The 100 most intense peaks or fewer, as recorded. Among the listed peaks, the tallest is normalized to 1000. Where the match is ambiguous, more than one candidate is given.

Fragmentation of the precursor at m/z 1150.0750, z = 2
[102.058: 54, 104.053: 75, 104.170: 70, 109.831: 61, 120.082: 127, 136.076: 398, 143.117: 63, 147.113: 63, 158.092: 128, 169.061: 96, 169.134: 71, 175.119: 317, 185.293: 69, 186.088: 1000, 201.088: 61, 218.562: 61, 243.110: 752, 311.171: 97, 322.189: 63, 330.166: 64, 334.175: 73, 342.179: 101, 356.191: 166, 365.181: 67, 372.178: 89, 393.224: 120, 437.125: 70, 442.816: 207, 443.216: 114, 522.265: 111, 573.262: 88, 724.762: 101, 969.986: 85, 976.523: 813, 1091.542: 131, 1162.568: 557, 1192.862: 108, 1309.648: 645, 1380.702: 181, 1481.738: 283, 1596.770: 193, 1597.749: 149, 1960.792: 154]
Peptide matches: {"NAGLYALDTAFADINNIEAFR": "99%"}
Chemical formula: C103H155N27O33; Precursor mass error: +3.2 ppm; Intensity explained: 78%; From protein: Citrate lyase subunit beta (citE, A0A0B7GXI8); Position in protein: 188-208; Order taken from the database: N1-A2, Y5-L7, I14-I17
Assignments:
120.082 imm. F
136.076 imm. Y
158.092 a2+
169.061 b2-NH3+
175.119 y1+
186.088 b2+
201.088 int. EA
243.110 b3+
322.189 y2+
330.166 int. LDT
334.175 int. GLY
342.179 int. INN
356.191 b4+
393.224 y3+
522.265 y4+
573.262 b6-NH3+
976.523 y8+
1091.542 y9+
1162.568 y10+
1309.648 y11+
1380.702 y12+
1481.738 y13+
1596.770 y14+

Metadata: Experimental condition: material: cell pellet. Protein digestion was performed with trypsin. Measurements were performed with Q Exactive as the instrument.